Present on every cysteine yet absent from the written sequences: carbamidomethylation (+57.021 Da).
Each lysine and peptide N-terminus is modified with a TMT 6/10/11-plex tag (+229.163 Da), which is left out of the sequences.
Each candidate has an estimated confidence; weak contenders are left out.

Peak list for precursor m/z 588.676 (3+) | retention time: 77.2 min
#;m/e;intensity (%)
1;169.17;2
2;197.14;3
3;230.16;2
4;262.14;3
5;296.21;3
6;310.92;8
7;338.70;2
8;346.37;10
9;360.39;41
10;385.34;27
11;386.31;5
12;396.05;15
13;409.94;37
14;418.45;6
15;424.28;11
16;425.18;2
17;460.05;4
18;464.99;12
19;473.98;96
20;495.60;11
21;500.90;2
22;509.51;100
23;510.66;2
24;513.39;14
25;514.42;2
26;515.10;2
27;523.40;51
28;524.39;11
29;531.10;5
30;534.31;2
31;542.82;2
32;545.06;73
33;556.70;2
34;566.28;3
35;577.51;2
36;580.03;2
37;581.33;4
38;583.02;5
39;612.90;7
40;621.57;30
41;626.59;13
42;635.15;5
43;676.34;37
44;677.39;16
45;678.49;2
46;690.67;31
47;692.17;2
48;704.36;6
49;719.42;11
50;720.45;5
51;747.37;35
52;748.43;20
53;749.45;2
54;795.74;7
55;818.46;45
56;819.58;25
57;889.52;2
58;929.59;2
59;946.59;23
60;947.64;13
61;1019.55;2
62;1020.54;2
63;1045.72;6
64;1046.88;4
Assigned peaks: y3+ +PLR 385.34; y4+ +Q 513.39; y5+ +Y 676.34; y5++ 338.70; y6+ +A 747.37; y9+ +VQA 1045.72; y11++ +PV 621.57; b2+ +GH 424.28; b3++ +V 262.14; b4++ +P 310.92; b5+ +V 719.42; b5++ 360.39; b8++ +VQA 509.51; b9++ +A 545.06; b10++ +Y 626.59; b11++ +Q 690.67; b13++ +PL 795.74; y7++ or b6++ 409.94; b7-H2O++ or y8-H2O++ 464.99; y8++ or b7++ 473.98; b3+ or y9++ 523.40; y7+ or b6+ 818.46; b7+ or y8+ 946.59; y3+ 13C 386.31; b2+ 13C 425.18; y4+ 13C 514.42; y5+ 13C 677.39; b5+ 13C 720.45; y6+ 13C 748.43; y9+ 13C 1046.88
Matches: {"GHVPVVQAAYQPLR": "very high, 99%"}
Modifications: only the fixed ones
Calculated mass: 1763.0045 Da
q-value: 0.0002
Source protein: acetyl-CoA carboxytransferase (PAPYR_5624, A0ABQ8UHD7)
Residues: 646-659
Observed mass: 1763.006 Da
Residues the ladder does not order: G1-H2, V6-A8, P12-L13

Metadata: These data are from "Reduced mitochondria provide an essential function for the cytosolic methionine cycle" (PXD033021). The material is from Paratrimastix pyriformis. Experimental condition: material: cells; tmt channels: differential centrifugation subcellular fractions (LOPIT). Protein cleavage by trypsin. Acquired on Orbitrap Fusion with CID. Expect fragment mass errors of up to 0.5 m/z.